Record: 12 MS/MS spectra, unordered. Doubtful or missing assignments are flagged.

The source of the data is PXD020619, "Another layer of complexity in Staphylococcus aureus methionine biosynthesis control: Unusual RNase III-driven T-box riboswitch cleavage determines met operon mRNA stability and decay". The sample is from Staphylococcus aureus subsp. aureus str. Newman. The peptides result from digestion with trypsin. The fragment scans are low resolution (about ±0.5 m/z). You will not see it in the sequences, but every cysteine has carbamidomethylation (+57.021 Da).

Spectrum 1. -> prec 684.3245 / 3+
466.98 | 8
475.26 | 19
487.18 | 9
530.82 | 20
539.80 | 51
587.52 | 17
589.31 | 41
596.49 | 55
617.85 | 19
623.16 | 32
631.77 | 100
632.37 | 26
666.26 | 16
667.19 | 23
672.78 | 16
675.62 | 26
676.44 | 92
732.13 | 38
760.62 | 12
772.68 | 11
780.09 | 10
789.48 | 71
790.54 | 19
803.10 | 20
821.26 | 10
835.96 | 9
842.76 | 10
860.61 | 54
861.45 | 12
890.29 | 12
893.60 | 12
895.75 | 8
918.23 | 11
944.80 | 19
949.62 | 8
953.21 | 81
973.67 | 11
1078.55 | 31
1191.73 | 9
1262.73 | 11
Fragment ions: 589.31: y_5 | 676.44: y_6 | 789.48: y_7 | 860.61: y_8 | 973.67: y_9 | 487.18: y_9 2+ | 918.23: y_16 2+ | 949.62: b_8 | 1078.55: b_9 | 539.80: b_9 2+ | 1191.73: b_10 | 596.49: b_10 2+ | 1262.73: b_11 | 631.77: b_11 2+ | 732.13: b_13 2+ | 953.21: b_17 2+ | 530.82: b_9-H2O 2+ | 587.52: b_10-H2O 2+ | 780.09: b_14-H2O 2+ | 475.26: y_4 or b_8 2+ | 790.54: y_7 iso1 | 861.45: y_8 iso1
ID: DTSKEEMQEIALSNDNVK, probability 0.99
Formula: C83H139N23O35S; Calculated monoisotopic mass: 2049.9525 Da; Error: -0.4 ppm; Share of listed intensity explained: 73%; Bonds covered: 8 of 17

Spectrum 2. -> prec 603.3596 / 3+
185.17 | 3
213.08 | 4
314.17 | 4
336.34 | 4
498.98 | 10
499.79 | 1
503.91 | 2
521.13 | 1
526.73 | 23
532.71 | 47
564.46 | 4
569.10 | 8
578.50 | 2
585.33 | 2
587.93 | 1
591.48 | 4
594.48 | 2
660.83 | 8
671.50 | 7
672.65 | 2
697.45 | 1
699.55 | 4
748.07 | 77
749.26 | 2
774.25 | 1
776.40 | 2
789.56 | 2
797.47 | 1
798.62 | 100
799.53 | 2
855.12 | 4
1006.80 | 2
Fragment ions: 671.50: y_6 | 336.34: y_6 2+ | 699.55: y_13 2+ | 748.07: y_14 2+ | 498.98: y_14 3+ | 798.62: y_15 2+ | 532.71: y_15 3+ | 855.12: y_16 2+ | 213.08: b_2 | 314.17: b_3 | 789.56: y_15-H2O 2+ | 526.73: y_15-H2O 3+ | 185.17: a_2 | 672.65: y_6 iso1
ID: VITPELNGSILPGITRK, probability 0.90
Formula: C81H142N22O24; Calculated monoisotopic mass: 1807.0567 Da; Error: +0.1 ppm; Share of listed intensity explained: 87%; Bonds covered: 5 of 16

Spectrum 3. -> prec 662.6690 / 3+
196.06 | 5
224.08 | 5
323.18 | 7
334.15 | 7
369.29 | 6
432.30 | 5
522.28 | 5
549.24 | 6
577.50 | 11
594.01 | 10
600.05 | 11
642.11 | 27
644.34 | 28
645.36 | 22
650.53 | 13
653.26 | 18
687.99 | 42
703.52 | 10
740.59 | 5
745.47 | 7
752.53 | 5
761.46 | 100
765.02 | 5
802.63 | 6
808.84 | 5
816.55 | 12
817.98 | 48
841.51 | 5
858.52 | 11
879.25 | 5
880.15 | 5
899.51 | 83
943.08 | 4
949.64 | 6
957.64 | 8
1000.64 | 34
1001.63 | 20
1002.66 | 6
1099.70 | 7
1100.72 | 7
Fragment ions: 1000.64: y_8 | 687.99: y_12 2+ | 761.46: y_13 2+ | 817.98: y_14 2+ | 899.51: y_15 2+ | 943.08: y_16 2+ | 334.15: b_3-H2O | 600.05: y_10-H2O 2+ or y_15 3+ | 644.34: y_5 or y_11 2+ | 1001.63: y_8 iso1
ID: TSYLFSATDNIENNIKR, probability 0.99
Formula: C86H136N24O30; Calculated monoisotopic mass: 1984.9854 Da; Error: -0.1 ppm; Share of listed intensity explained: 60%; Bonds covered: 6 of 16

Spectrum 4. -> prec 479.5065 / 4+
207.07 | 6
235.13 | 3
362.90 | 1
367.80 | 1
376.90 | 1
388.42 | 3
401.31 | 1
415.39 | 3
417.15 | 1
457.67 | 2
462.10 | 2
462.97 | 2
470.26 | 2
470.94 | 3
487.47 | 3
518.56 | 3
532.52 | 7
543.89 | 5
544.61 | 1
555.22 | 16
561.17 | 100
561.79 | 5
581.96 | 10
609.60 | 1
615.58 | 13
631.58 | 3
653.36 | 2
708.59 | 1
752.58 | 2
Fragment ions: 631.58: y_6 | 487.47: y_10 2+ | 543.89: y_11 2+ | 518.56: y_15 3+ | 561.17: y_17 3+ | 615.58: y_18 3+ | 235.13: b_2 | 415.39: b_8 2+ | 555.22: y_17-H2O 3+ | 462.97: b_9-H2O 2+ | 207.07: a_2
ID: AYGAHNNTLGATLAGEVKK, probability 0.90
Formula: C83H135N25O27; Calculated monoisotopic mass: 1913.9959 Da; Error: +0.5 ppm; Share of listed intensity explained: 77%; Bonds covered: 6 of 18

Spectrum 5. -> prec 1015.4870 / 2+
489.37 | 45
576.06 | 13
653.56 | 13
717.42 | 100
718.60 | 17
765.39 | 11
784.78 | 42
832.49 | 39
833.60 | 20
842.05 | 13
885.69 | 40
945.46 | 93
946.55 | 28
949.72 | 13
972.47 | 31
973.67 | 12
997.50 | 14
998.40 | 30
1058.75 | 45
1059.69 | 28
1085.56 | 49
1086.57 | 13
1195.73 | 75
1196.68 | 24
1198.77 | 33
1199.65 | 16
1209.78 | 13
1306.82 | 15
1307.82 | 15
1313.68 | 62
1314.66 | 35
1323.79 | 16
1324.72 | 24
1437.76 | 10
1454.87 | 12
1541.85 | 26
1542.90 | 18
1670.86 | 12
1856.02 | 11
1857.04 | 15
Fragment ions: 489.37: y_4 | 717.42: y_6 | 832.49: y_7 | 945.46: y_8 | 1058.75: y_9 | 1195.73: y_10 | 1323.79: y_11 | 1454.87: y_12 | 784.78: y_13 2+ | 842.05: y_14 2+ | 885.69: y_15 2+ | 972.47: b_8 | 1085.56: b_9 | 1198.77: b_10 | 1313.68: b_11 | 1541.85: b_13 | 1670.86: b_14 | 1856.02: b_16 | 1306.82: y_11-NH3 | 653.56: y_11-H2O 2+ | 1437.76: y_12-NH3 | 718.60: y_6 iso1 | 833.60: y_7 iso1 | 946.55: y_8 iso1 | 1059.69: y_9 iso1 | 1086.57: b_9 iso1 | 1196.68: y_10 iso1 | 1199.65: b_10 iso1 | 1307.82: y_11-NH3 iso1 | 1314.66: b_11 iso1 | 1542.90: b_13 iso1 | 1857.04: b_16 iso1
ID: MESDLMQHIIDLDEGKR, probability 0.99
Formula: C84H140N24O30S2; Calculated monoisotopic mass: 2028.9609 Da; Error: -0.7 ppm; Share of listed intensity explained: 89%; Bonds covered: 13 of 16

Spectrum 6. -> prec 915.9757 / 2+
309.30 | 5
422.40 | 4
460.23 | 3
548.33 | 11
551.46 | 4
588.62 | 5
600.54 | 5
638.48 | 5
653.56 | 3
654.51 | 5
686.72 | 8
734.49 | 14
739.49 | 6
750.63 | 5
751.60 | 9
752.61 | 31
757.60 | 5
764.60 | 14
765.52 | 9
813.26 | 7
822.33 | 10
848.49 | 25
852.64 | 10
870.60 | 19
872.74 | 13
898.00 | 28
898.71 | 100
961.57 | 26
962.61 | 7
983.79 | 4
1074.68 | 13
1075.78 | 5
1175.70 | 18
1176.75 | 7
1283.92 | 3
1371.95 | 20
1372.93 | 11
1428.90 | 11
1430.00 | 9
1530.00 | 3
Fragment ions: no assignments
ID: none found

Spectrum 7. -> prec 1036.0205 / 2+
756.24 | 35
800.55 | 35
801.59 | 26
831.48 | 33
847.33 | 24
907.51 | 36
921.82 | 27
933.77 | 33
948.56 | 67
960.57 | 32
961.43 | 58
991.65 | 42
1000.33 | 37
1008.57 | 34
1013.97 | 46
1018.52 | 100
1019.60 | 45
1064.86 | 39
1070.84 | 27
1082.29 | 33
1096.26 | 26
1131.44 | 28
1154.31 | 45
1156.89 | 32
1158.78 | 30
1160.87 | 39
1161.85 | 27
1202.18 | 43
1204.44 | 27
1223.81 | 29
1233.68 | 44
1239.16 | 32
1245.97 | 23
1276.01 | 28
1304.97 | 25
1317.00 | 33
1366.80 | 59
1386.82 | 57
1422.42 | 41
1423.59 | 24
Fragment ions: no assignments
ID: unassigned

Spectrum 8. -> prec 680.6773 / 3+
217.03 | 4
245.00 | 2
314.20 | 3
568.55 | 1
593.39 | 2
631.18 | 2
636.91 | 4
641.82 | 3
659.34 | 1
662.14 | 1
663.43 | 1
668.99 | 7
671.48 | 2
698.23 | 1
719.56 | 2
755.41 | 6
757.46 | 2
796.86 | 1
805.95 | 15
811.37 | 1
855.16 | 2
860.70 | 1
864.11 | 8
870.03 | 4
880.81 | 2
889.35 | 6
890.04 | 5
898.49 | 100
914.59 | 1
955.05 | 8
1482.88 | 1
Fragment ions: 864.11: y_8 | 870.03: y_15 2+ | 955.05: y_16 2+ | 217.03: b_3 2+ | 805.95: b_13 2+ | 898.49: b_15 2+ | 890.04: b_15-H2O 2+
ID: MK[Acetyl]MRLQQAFFNSSQGPK, probability 0.50 / [Acetyl]-MKMRLQQAFFNSSQGPK, probability 0.15
Same sequence; the site is what is uncertain.

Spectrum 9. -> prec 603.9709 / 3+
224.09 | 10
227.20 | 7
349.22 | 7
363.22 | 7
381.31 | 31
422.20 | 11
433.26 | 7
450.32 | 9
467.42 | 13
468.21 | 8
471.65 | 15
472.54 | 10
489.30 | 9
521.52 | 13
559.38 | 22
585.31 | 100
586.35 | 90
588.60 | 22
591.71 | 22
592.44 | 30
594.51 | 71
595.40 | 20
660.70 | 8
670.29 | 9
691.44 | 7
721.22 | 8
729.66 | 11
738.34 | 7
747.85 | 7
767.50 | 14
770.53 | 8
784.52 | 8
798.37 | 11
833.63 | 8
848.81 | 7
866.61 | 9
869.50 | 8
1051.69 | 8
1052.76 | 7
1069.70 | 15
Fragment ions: 422.20: y_6 2+ | 585.31: y_10 2+ | 848.81: y_14 2+ | 349.22: b_6 2+ | 381.31: b_3-H2O
ID: IREQIGNVGYMCELK, probability 0.35

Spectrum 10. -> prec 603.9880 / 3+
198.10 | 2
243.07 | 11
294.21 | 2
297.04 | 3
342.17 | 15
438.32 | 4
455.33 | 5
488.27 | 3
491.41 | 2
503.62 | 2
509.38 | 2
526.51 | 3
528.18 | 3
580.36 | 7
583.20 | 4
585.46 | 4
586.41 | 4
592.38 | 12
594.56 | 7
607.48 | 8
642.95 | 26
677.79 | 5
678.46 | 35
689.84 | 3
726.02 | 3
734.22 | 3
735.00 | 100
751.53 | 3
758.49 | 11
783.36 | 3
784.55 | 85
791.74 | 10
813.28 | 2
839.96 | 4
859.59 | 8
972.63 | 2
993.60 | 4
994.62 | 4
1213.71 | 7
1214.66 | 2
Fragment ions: no assignments
ID: none found

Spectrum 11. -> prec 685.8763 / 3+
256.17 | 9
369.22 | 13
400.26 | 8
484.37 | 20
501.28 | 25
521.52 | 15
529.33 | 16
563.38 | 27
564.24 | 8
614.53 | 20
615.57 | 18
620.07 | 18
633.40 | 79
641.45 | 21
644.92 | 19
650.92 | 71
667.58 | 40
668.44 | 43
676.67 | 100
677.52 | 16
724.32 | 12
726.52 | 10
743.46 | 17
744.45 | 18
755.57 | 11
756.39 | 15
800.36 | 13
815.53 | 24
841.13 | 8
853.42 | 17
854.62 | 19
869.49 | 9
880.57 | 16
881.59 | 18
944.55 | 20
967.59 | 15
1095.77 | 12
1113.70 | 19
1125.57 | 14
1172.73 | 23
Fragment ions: no assignments
ID: not identified

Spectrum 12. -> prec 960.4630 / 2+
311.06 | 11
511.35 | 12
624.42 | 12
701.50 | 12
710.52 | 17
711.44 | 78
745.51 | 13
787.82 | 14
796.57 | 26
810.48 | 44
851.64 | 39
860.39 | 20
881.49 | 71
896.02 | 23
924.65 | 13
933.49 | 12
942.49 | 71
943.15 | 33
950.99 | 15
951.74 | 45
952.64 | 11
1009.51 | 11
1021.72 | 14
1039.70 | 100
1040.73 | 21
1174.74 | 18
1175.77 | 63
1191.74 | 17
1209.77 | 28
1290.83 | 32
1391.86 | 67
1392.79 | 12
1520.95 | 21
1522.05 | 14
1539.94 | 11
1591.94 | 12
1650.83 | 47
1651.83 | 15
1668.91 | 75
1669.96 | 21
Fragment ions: 1175.77: y_11 | 1290.83: y_12 | 1391.86: y_13 | 1520.95: y_14 | 1591.94: y_15 | 796.57: y_15 2+ | 896.02: y_17 2+ | 745.51: b_7 | 701.50: y_6-H2O | 787.82: y_15-H2O 2+ | 851.64: y_16-H2O 2+ | 511.35: b_5-H2O | 942.49: b_9-H2O | 951.74: parent-H2O 2+ | 1392.79: y_13 iso1 | 1522.05: y_14 iso1
ID: EAQAETDKSAAVSNEELK, probability 0.90
Formula: C78H130N22O34; Calculated monoisotopic mass: 1918.9120 Da; Error: -0.3 ppm; Share of listed intensity explained: 40%; Bonds covered: 6 of 17